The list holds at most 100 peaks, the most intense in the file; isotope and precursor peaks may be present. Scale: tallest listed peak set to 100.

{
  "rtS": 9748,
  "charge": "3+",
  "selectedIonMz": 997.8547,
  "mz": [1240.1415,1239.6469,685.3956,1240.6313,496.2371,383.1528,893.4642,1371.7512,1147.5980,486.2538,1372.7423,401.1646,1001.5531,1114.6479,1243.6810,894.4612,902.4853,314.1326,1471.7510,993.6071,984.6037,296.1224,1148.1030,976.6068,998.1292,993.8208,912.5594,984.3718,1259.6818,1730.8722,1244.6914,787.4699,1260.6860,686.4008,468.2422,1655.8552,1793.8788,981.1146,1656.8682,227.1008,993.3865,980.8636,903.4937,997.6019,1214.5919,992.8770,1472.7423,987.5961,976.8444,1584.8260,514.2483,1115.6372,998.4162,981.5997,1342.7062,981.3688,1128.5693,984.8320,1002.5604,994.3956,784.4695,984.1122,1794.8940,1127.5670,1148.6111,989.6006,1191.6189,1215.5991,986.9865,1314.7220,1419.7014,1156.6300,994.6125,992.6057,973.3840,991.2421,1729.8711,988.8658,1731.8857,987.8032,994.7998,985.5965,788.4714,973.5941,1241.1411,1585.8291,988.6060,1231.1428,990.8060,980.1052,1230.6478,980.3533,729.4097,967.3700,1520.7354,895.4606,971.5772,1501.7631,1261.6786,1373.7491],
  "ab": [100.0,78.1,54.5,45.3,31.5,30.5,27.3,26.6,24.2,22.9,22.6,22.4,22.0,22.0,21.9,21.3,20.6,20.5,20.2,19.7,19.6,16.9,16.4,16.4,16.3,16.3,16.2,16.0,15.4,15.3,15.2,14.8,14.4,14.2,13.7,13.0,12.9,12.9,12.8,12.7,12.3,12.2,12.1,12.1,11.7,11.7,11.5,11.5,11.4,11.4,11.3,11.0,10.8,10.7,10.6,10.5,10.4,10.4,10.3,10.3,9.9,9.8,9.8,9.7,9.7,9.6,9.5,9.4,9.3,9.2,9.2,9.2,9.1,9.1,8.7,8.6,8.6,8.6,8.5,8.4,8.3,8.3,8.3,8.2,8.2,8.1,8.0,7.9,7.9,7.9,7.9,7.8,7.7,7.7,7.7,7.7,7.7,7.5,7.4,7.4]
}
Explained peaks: b3-H2O at 296.1224, b3 at 314.1326, b4-H2O at 383.1528, b4 at 401.1646, a5 at 486.2538, b5-H2O at 496.2371, b5 at 514.2483, y6 at 685.3956, y6 isotope at 686.4008, y7 at 784.4695, y24³⁺ at 893.4642, y8 at 912.5594, y20²⁺ at 1147.5980, y20²⁺ isotope at 1148.1030, y20²⁺ 2nd isotope at 1148.6111, y10 at 1156.6300, y22-H2O²⁺ at 1230.6478, y22-H2O²⁺ isotope at 1231.1428, y22²⁺ at 1239.6469, y22²⁺ isotope at 1240.1415, y11 at 1342.7062, y12 at 1471.7510, y12 isotope at 1472.7423, y13 at 1584.8260, y13 isotope at 1585.8291, y14 at 1655.8552, y14 isotope at 1656.8682
Interpretation: SPESLPSPALEDIAIEWEDKVPGLKDR [90%]
Modified residues: none; Calculated monoisotopic mass: 2990.5237 Da; Precursor error: +6.2 ppm; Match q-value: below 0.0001; Stretches of unproven order: S1-E3, P6-S7, P8-I13, E18-D19, P22-R27

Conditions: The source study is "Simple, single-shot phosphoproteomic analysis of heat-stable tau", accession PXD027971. Species listed for the study: Macaca mulatta and Rattus norvegicus. Experimental condition: material: dorsolateral prefrontal cortex; time: 25.3 years of age; age group: aged; extract: heat-stable fraction, total lysate (unenriched). Digestion protease: trypsin. MS instrument: Q Exactive.